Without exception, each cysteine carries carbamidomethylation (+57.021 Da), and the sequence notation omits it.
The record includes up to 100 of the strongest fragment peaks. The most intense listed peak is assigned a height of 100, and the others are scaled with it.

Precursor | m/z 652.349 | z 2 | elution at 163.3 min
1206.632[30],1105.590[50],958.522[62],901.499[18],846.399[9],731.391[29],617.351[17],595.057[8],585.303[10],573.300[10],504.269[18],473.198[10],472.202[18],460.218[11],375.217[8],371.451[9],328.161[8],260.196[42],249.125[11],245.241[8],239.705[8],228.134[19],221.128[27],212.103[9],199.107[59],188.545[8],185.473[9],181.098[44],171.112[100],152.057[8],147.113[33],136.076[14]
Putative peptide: PTFGGINLEDIK
Certainty: very strong, 99%
Modifications: none | Explained intensity: 79% | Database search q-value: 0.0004 | From protein: Fused malic enzyme oxidoreductase phosphotransacetylase (maeB1, Q1LIV8) | Residues: 231-242 | Species: Cupriavidus metallidurans | Peptide ends: one end was not made by the enzyme
Peak annotations: {"y1": 147.11, "a2": 171.11, "b2-H2O": 181.10, "b2": 199.11, "internal IN": 228.13, "y2": 260.20, "b3-H2O": 328.16, "y3": 375.22, "b5": 460.22, "internal NLED": 472.20, "y4": 504.27, "b6": 573.30, "y5": 617.35, "y6": 731.39, "y8": 901.50, "y9": 958.52, "y10": 1105.59, "y11": 1206.63}

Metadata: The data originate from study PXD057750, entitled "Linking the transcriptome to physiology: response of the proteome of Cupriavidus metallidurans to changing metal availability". Organism: Cupriavidus metallidurans CH34. Cupriavidus metallidurans CH34 and its plasmid-free derivative AE104 were challenged with a toxic metal mix or starved of metals with EDTA and compared with untreated controls. Label-free bottom-up proteomics measured the proteome changes after 3 hours (1.5 cell duplications), in soluble and membrane fractions. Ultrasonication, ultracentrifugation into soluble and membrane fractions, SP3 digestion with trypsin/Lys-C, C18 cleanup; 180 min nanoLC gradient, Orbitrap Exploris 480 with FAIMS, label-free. The sample: medium: Tris-buffered mineral salt medium with sodium gluconate. The proteins underwent trypsin digestion. Fragmentation was carried out by HCD, with Orbitrap Exploris 480 as the instrument.